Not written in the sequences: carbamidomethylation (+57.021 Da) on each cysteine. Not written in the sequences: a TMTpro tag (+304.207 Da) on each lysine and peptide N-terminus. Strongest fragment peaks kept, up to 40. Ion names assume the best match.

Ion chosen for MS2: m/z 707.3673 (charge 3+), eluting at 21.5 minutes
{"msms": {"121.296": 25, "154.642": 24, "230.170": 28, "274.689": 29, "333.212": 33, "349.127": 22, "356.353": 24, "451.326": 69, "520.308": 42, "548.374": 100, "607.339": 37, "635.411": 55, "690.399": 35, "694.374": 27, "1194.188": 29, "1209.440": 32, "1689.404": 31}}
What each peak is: y1 (451.326); y2 (548.374); y2++ (274.689); y3 (635.411); b3 (520.308); b4 (607.339); b5 (694.374)
Candidates:
1. GSASSGSTTSPTCSPK | good
Precursor mass error: +4.2 ppm
Explained intensity: 56%
Bonds covered: 6 of 15
Species: Mus musculus
Observed mass: 2119.080 Da
Order taken from the database: G1-A3, G6-C13

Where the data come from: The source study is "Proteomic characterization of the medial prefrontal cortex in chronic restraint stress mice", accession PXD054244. Derived from Mus musculus. Sample details: material: medial prefrontal cortex. The proteins underwent trypsin digestion. For these measurements the instrument was Orbitrap Fusion Lumos.